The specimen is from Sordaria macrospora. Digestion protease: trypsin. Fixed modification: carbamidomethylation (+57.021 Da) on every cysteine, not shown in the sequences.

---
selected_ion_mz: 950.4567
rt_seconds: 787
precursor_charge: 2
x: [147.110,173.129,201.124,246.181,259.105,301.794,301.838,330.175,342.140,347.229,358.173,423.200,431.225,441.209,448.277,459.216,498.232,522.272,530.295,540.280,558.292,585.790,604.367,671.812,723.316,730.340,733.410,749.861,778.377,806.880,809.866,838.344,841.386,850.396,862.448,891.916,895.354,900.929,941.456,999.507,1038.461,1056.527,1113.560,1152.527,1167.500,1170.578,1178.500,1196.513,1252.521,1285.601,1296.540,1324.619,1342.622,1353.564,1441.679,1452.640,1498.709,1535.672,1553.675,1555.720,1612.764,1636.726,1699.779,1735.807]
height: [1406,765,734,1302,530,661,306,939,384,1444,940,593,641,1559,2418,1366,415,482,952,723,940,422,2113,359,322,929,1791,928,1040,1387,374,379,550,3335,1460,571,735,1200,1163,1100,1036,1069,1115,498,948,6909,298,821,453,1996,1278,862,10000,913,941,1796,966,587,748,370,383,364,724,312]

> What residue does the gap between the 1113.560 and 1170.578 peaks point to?
gap=57.018; residue=glycine (G); residue mass=57.021

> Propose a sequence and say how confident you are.
#1 VTSGGGVGDGGGHEEGVTTVK (high)

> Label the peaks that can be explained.
mz,ion
173.129,a2
201.124,b2
246.181,y2
259.105,int SGGG
347.229,y3
431.225,a6
441.209,b6-H2O
448.277,y4
459.216,b6
530.295,a7
540.280,b7-H2O
558.292,b7
585.790,y12^2
604.367,y6
671.812,y14^2
730.340,b9
733.410,y7
749.861,y16^2
778.377,y17^2
806.880,y18^2
841.386,y19-H2O^2
850.396,y19^2
862.448,y8
891.916,y20-H2O^2
900.929,y20^2
941.456,p-H2O^2
999.507,y9
1038.461,b13
1056.527,y10
1113.560,y11
1167.500,b14
1170.578,y12
1285.601,y13
1296.540,b15
1324.619,y14-H2O
1342.622,y14
1353.564,b16
1441.679,y15
1452.640,b17
1498.709,y16
1535.672,b18-H2O
1553.675,b18
1555.720,y17
1612.764,y18
1636.726,b19-H2O
1699.779,y19
1735.807,b20-H2O

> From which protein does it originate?
Uncharacterized protein (SMACR_00612, A0A8S8ZL82), residues 152 to 172.